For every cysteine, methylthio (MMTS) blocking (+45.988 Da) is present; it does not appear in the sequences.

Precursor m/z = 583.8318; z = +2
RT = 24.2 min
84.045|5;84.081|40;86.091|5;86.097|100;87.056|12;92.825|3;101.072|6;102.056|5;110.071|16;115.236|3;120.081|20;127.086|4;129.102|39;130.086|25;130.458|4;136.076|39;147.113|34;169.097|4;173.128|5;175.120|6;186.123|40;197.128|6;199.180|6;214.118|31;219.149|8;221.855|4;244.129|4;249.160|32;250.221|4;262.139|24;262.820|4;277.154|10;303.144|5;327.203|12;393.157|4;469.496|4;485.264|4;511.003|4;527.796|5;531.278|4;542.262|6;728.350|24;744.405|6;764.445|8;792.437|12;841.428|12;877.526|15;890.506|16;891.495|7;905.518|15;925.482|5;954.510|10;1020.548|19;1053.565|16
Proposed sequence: IYYRPVIDK
Confidence: very strong, 99%
Next best: -
Chemical formula: C56H87N13O14
Calculated mass: 1165.6495 Da
Explained intensity: 60%
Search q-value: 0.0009
Taxon: Diaphorina citri
Fragment assignments:
84.081 → imm. K-NH3
86.097 → imm. L/I
129.102 → y1-H2O+
130.086 → y1-NH3+
136.076 → imm. Y
147.113 → y1+
197.128 → int(PV)
244.129 → y2-H2O+
249.160 → a2+
262.139 → y2+
277.154 → b2+
764.445 → a6+
792.437 → b6+
877.526 → a7+
890.506 → y7+
905.518 → b7+
1020.548 → b8+
1053.565 → y8+

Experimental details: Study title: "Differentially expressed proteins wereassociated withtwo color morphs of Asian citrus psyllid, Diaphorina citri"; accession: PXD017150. The sample was prepared from Diaphorina citri. The study compares protein profiles of blue and non-blue (gray and yellow) color morphs of the Asian citrus psyllid, which differ in flight capacity and in how efficiently they transmit the Huanglongbing-associated bacterium. It also asks how infection with that bacterium changes the abundance of immunity-related proteins in each morph. The sample was digested using trypsin. Data were collected on Q Exactive.